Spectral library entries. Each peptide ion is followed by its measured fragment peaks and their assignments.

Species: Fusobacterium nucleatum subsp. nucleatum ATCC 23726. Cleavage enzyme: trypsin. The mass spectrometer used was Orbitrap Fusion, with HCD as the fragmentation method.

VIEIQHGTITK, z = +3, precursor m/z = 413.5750
1. 120.081;79
2. 129.066;10
3. 129.102;76 "y1-18"
4. 130.086;48 "y1-17"
5. 131.082;8
6. 136.076;9
7. 147.113;64 "y1"
8. 159.076;10
9. 173.129;9
10. 173.450;8
11. 175.119;8
12. 185.165;100 "a2"
13. 186.091;10
14. 186.124;12
15. 195.088;16
16. 197.129;25
17. 198.087;8
18. 213.160;14 "b2"
19. 215.139;70
20. 221.104;10
21. 225.124;8
22. 230.150;11 "y2-18"
23. 231.113;52
24. 243.134;27
25. 248.114;7
26. 248.161;37 "y2"
27. 249.099;17
28. 249.123;13
29. 254.150;8
30. 259.108;14
31. 259.140;6
32. 260.197;16
33. 278.125;7 "int. HGT-18"
34. 283.141;7
35. 287.135;9
36. 296.136;14 "int. HGT"
37. 306.120;7
38. 317.165;7
39. 332.231;9
40. 384.208;9 "y7-17^2+"
41. 388.256;14
42. 389.157;10
43. 391.210;7
44. 407.168;13
45. 409.220;8 "int. HGTI"
46. 462.248;6
47. 474.246;8
48. 490.243;8
49. 492.257;11
50. 519.314;25 "y5"
51. 529.317;8
52. 546.326;11
53. 547.264;8
54. 547.329;23
55. 603.292;6
56. 630.301;7
57. 638.364;6 "y6-18"
58. 644.381;8
59. 648.311;16
60. 656.374;28 "y6"
61. 666.322;7
62. 761.396;7
63. 766.421;9 "y7-18"
64. 767.408;14 "y7-17"
Estimated confidence: firm

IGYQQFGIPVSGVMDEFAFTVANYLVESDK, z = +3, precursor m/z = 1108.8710
1. 169.134;21 "int. PV-28"
2. 173.453;94
3. 197.129;24 "int. PV"
4. 199.181;21
5. 201.124;24 "int. TV"
6. 227.176;31
7. 228.135;16
8. 229.118;22 "int. VE"
9. 242.150;17
10. 245.078;17 "int. DE"
11. 247.075;18 "int. MD"
12. 258.109;14
13. 262.140;18 "y2"
14. 270.182;15
15. 277.217;56
16. 294.243;23
17. 318.182;15 "int. FGI"
18. 341.183;24 "int. PVSG"
19. 349.151;37 "int. GYQ"
20. 349.173;46 "y3"
21. 376.118;20 "int. MDE"
22. 391.198;22 "int. NYL"
23. 403.199;17
24. 412.256;19
25. 429.214;20
26. 431.193;25
27. 440.252;33 "int. PVSGV"
28. 460.205;24 "y4-18"
29. 462.236;29 "b4"
30. 477.211;18 "int. GYQQ"
31. 478.216;75 "y4"
32. 557.268;16
33. 577.284;60 "y5"
34. 590.295;18 "b5"
35. 619.242;15
36. 647.270;17
37. 686.319;47
38. 690.368;44 "y6"
39. 735.373;18
40. 737.367;21 "b6"
41. 776.376;14 "b7-18"
42. 777.364;18 "b7-17"
43. 794.385;45 "b7"
44. 815.363;48
45. 853.431;27 "y7"
46. 862.444;14
47. 879.475;28 "a8"
48. 889.459;18 "b8-18"
49. 890.448;22 "b8-17"
50. 907.469;100 "b8"
51. 962.433;18
52. 967.474;52 "y8"
53. 991.495;21
54. 1033.471;19
55. 1038.509;100 "y9"
56. 1103.588;22 "b10"
57. 1137.579;41 "y10"
58. 1238.626;40 "y11"
59. 1247.648;26 "b12"
60. 1346.699;18
61. 1376.685;18
62. 1385.696;42 "y12"
63. 1456.734;36 "y13"
64. 1517.818;16
Estimated confidence: good

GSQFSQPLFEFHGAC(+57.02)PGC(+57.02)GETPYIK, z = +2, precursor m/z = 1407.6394
1. 173.454;28
2. 183.149;10
3. 198.087;5
4. 211.144;13
5. 216.098;14
6. 231.113;6
7. 233.128;28
8. 235.107;6
9. 255.109;18 "b3-18"
10. 260.197;28 "y2"
11. 261.124;55
12. 273.120;32 "b3"
13. 276.135;7
14. 315.112;7 "int. C(+57.02)PG"
15. 325.115;5
16. 342.141;8
17. 345.156;10 "int. SQF-18"
18. 358.214;9 "int. PLF"
19. 362.172;10 "int. TPY"
20. 363.167;12 "int. SQF"
21. 374.208;16 "int. PYI"
22. 375.167;6
23. 392.193;10 "a4"
24. 420.188;20 "b4"
25. 423.261;13 "y3"
26. 435.163;8
27. 471.200;7 "int. EFHG"
28. 472.185;7
29. 487.256;19 "int. PLFE"
30. 489.210;11 "b5-18"
31. 501.178;12 "int. PGC(+57.02)GE"
32. 507.221;12 "b5"
33. 520.314;92 "y4"
34. 584.215;10
35. 600.246;6
36. 602.226;13 "int. PGC(+57.02)GET"
37. 603.351;6 "y5-18"
38. 606.330;6
39. 617.270;12 "b6-18"
40. 621.363;21 "y5"
41. 634.326;11 "int. PLFEF"
42. 678.395;7
43. 735.455;7
44. 743.392;6
45. 771.386;15 "int. PLFEFH"
46. 807.429;9 "y7"
47. 828.407;8
48. 862.345;7
49. 899.444;10
50. 1024.481;5 "y9"
51. 1059.476;17
52. 1090.503;7 "y19^2+"
53. 1121.535;41 "b10"
54. 1281.571;12 "y11"
55. 1314.586;6
56. 1360.249;17
57. 1405.662;6 "b12"
58. 1409.690;100
59. 1410.635;15
60. 1546.684;12 "y14"
61. 1681.934;6
62. 1693.752;7 "b15"
63. 1694.760;9 "b15 isotope"
64. 1847.875;11
Estimated confidence: firm

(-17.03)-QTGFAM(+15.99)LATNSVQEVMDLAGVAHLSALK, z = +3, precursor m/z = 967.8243
1. 173.452;5
2. 177.102;9
3. 195.077;4 "b2-18"
4. 202.054;4
5. 216.098;5 "int. TN"
6. 219.080;11 "int. AM(+15.99)"
7. 228.135;5 "int. VQ"
8. 233.132;6 "int. M(+15.99)L-28"
9. 258.109;14 "int. QE"
10. 260.198;5 "y2"
11. 261.127;7 "int. M(+15.99)L"
12. 268.166;4
13. 277.217;5
14. 285.120;7 "int. TNS-18"
15. 303.131;5 "int. TNS"
16. 332.165;10 "int. AM(+15.99)L"
17. 346.144;4 "int. VMD"
18. 356.157;7
19. 357.178;14 "int. VQE"
20. 371.172;4
21. 374.168;5 "int. ATNS"
22. 384.189;5
23. 389.096;4
24. 389.183;56 "a4"
25. 417.178;80 "b4"
26. 418.267;17 "y4"
27. 455.226;7
28. 460.221;6 "a5"
29. 470.205;6 "b5-18"
30. 478.278;4
31. 488.215;100 "b5"
32. 531.352;11 "y5"
33. 549.316;6
34. 571.253;5 "b6-64"
35. 587.161;6
36. 603.246;4
37. 605.172;5
38. 617.242;6 "b6-18"
39. 635.251;48 "b6"
40. 636.349;8
41. 668.411;21 "y6"
42. 684.337;6 "b7-64"
43. 718.256;4
44. 730.336;5
45. 739.449;27 "y7"
46. 748.336;9 "b7"
47. 749.432;8
48. 755.374;4 "b8-64"
49. 813.497;7
50. 820.471;6
51. 838.517;6 "y8"
52. 895.539;41 "y9"
53. 908.467;6
54. 1013.613;4
55. 1079.661;20 "y11"
56. 1084.649;6
57. 1179.623;5
58. 1194.686;25 "y12"
59. 1215.692;6
60. 1325.728;39 "y13"
61. 1424.796;19 "y14"
62. 1553.839;12 "y15"
63. 1664.879;9 "y16-17"
64. 1681.898;9 "y16"
Estimated confidence: firm

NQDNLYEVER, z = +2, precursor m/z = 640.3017
1. 120.081;31
2. 129.102;100
3. 130.086;27
4. 132.077;19
5. 136.076;19 "imm. Y"
6. 147.113;51
7. 157.134;14
8. 173.450;7
9. 175.119;21 "y1"
10. 184.108;11
11. 187.144;8
12. 195.077;13
13. 207.113;7
14. 209.056;7
15. 209.092;8
16. 212.103;12
17. 215.139;7
18. 217.134;15
19. 226.083;14 "b2-17"
20. 226.119;23
21. 228.135;10
22. 235.108;21
23. 243.109;8 "b2"
24. 244.130;15
25. 245.130;7
26. 260.197;11
27. 261.156;41
28. 276.171;8
29. 300.135;14
30. 301.151;7
31. 310.177;45
32. 325.119;13
33. 330.167;9
34. 341.161;15
35. 342.146;33
36. 359.172;17
37. 374.240;14
38. 382.177;27
39. 403.231;13 "y3"
40. 407.266;9
41. 419.124;15
42. 424.220;7
43. 425.205;7
44. 453.213;7
45. 515.248;9 "y4-17"
46. 532.274;22 "y4"
47. 547.219;12
48. 582.791;10
49. 614.316;8
50. 620.309;11
51. 642.292;7
52. 660.305;8
53. 695.337;41 "y5"
54. 742.374;7
55. 791.342;8
56. 792.356;35
57. 808.421;13 "y6"
58. 905.385;7
59. 920.452;21
60. 922.464;25 "y7"
61. 1037.492;30 "y8"
62. 1067.520;10
63. 1093.542;8
64. 1175.534;11
Estimated confidence: firm